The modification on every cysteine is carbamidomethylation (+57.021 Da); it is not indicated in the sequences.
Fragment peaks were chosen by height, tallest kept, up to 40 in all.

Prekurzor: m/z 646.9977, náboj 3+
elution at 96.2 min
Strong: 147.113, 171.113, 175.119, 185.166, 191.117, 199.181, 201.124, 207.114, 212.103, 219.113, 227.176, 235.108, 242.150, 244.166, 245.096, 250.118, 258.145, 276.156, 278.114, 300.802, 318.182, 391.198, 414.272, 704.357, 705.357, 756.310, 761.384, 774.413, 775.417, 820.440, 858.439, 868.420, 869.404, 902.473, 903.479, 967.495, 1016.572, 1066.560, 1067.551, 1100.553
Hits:
* HQQQSM(ox)LLVPMDTPGIK - highly likely
Mods: oxidation on M6
Calculated monoisotopic mass: 1937.9703 Da
Precursor mass error: +0.5 ppm
Backbone bonds with an ion: 5 of 16
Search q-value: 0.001
Organism: Rattus norvegicus
Fragment assignments: 858.44 -> y8, 147.11 -> y1, 414.27 -> y4, 756.31 -> b6, 761.38 -> y7

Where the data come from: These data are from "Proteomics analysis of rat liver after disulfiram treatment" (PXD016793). Sample species: Rattus norvegicus. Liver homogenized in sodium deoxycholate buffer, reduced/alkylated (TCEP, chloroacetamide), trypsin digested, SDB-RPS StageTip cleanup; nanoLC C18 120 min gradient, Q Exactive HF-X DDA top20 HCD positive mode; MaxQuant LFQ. Proteins were subjected to digestion with trypsin. Precursors were fragmented using HCD.